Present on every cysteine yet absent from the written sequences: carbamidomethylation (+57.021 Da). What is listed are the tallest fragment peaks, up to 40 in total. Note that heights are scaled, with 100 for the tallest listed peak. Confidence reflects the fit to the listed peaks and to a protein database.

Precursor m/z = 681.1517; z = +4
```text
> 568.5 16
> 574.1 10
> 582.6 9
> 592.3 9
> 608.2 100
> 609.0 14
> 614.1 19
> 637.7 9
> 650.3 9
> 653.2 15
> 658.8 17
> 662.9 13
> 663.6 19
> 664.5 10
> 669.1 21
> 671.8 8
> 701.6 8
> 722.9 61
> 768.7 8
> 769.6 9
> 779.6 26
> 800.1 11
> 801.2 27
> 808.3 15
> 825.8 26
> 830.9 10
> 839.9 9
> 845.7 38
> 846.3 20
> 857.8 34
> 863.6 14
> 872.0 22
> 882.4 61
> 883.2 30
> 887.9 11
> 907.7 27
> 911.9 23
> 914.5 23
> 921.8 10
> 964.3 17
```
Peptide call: unassigned

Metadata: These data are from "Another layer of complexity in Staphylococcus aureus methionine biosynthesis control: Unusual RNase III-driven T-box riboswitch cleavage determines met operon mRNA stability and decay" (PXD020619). Sample organism: Staphylococcus aureus subsp. aureus str. Newman. enzyme=trypsin. Fragmented by CID. Fragments were measured at unit resolution, so match them within 0.5 m/z.